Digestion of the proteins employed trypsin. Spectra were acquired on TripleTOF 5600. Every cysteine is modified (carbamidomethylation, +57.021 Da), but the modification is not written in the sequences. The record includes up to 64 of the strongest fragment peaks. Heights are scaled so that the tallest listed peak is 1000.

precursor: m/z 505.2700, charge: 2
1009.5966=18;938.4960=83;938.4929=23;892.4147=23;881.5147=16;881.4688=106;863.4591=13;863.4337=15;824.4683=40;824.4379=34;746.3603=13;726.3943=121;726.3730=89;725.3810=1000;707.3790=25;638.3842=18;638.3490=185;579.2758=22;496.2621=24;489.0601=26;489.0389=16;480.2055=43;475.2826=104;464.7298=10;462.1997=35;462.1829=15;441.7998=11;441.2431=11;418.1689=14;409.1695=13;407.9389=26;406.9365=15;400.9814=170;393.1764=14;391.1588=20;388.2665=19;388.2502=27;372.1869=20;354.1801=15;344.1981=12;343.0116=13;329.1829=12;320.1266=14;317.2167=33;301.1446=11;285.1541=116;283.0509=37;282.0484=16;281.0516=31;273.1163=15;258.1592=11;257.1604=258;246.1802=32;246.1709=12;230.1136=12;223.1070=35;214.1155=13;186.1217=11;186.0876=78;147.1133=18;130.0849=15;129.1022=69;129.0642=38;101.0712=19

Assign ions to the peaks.
101.0712,a2
129.0642,b2
129.1022,y1-H2O
130.0849,y1-NH3
147.1133,y1
186.0876,b3
230.1136,int(SAA)
246.1802,y2
257.1604,a4
285.1541,b4
317.2167,y3
329.1829,int(SAAV)
354.1801,b5-H2O
372.1869,b5
388.2502,y4
393.1764,int(YSAA)
409.1695,int(SYSA)
441.2431,y9++
475.2826,y5
496.2621,precursor-H2O++
638.3490,y6
707.3790,y7-H2O
725.3810,y7
746.3603,b9-H2O
824.4379,y8
863.4337,b10
863.4591,y9-H2O
881.4688,y9
938.4929,y10

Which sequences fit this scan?
AGGVSYSAAVK
Confidence: 99%
Lower-ranked matches: none

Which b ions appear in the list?
b2, b3, b4, b5 and b10.

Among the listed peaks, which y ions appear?
y1, y2, y3, y4, y5, y6, y7, y8, y9 and y10.

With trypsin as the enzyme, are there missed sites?
There are none.

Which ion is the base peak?
The signal at m/z 725.3810 corresponds to y7, namely the last 7 residues (SYSAAVK), charge 1+.